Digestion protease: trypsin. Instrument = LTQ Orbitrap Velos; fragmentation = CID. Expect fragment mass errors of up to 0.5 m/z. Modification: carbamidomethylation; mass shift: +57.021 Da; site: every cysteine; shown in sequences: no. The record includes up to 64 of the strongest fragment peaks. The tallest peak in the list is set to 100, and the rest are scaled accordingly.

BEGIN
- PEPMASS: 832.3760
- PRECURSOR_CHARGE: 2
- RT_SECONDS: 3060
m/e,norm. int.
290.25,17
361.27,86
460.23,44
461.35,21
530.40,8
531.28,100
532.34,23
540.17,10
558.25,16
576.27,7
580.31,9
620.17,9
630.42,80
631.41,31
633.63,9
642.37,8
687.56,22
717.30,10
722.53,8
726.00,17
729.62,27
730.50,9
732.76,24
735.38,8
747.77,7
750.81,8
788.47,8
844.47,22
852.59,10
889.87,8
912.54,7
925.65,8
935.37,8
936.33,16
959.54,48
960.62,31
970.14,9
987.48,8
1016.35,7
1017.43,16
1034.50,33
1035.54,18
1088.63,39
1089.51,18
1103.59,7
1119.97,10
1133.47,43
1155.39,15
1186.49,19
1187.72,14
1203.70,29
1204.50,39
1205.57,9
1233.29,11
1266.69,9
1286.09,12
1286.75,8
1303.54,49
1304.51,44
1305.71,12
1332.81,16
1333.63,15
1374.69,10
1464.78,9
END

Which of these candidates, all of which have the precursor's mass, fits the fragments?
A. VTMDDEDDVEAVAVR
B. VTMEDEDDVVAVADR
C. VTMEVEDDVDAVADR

Best fit: B

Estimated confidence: 0.99
Ions assigned: y(2) (290.25), y(3) (361.27), y(4) (460.23), y(5) (531.28), y(6) (630.42), y(7) (729.62), y(8) (844.47), y(9) (959.54), y(10) (1088.63), y(11) (1203.70), y(12) (1332.81), y(13)(2+) (732.76), b(5) (576.27), b(8) (935.37), b(9) (1034.50), b(10) (1133.47), b(11) (1204.50), b(12) (1303.54), b(13) (1374.69), b(5)-H2O (558.25), b(9)-H2O (1016.35), b(12)-NH3 (1286.75), b(11)-H2O or y(11)-NH3 (1186.49), y(5) M+1 (532.34), y(6) M+1 (631.41), y(7) M+1 (730.50), y(9) M+1 (960.62), b(9) M+1 (1035.54), y(10) M+1 (1089.51), b(11) M+1 (1205.57), b(12) M+1 (1304.51), y(12) M+1 (1333.63)